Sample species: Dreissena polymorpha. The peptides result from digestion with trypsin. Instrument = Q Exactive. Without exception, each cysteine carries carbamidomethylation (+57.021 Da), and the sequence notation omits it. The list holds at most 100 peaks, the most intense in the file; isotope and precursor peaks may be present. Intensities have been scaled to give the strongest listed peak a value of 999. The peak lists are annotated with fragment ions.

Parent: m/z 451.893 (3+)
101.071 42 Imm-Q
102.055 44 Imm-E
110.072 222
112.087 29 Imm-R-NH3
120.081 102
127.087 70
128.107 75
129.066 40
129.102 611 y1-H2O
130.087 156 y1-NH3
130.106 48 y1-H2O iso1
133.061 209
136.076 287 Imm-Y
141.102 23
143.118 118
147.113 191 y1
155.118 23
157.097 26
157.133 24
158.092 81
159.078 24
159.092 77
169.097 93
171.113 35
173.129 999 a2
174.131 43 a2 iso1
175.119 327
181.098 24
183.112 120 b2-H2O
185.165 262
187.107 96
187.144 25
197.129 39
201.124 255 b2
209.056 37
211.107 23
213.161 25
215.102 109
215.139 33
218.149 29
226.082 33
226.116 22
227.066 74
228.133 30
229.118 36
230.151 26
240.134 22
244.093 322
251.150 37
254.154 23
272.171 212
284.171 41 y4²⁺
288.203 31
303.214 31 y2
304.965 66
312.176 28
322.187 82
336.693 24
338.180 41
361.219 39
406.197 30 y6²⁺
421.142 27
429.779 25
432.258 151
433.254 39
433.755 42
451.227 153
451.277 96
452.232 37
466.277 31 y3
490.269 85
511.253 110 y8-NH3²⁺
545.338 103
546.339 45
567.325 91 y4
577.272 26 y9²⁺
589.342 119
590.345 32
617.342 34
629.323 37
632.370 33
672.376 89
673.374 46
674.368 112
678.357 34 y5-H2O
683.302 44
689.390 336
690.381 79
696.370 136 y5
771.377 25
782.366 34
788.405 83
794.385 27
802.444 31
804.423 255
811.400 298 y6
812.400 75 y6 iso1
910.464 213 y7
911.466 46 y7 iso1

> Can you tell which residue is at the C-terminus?
The residue is lysine (K).

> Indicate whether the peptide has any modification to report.
No, nothing to report.

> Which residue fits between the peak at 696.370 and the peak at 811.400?
The residue mass of aspartate (D) is 115.027, which matches the gap of 115.030.

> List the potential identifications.
SLDQVDETYRK
Reliability: 99%
Runners-up: -

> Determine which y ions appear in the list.
y1, y2, y3, y4, y5, y6, y7 and y9.

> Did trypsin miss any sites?
Missed after R10; count 1.

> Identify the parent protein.
Exocyst complex component Sec6 (DPMN_183114, A0A9D4DH04), residues 91 to 101.